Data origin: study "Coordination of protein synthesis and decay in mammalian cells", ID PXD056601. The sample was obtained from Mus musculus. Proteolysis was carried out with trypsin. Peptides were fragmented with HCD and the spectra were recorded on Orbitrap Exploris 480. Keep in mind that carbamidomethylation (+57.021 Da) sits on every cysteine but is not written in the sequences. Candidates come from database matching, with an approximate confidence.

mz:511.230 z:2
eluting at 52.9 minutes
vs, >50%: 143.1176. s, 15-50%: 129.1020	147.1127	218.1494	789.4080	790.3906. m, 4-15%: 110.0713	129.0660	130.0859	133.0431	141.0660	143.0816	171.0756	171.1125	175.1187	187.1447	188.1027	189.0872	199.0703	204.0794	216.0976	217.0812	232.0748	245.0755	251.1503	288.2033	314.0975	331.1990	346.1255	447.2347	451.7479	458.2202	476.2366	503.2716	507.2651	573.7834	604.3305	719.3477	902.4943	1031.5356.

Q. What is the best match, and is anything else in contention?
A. CAASEAWAR, 99%

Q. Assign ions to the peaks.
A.
y1: 175.1187
y4: 503.2716
y6: 719.3477
y7: 790.3906
b2: 232.0748
a1: 133.0431
a2: 204.0794

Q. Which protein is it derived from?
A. HEAT repeat-containing protein 5A (Heatr5a, Q5PRF0), residues 872 to 880.

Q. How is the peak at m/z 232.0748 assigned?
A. The identity of the m/z 232.0748 peak is b2: the first 2 residues (CA), charge 1+.

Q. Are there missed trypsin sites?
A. Zero.

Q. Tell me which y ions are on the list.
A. y1, y4, y6 and y7.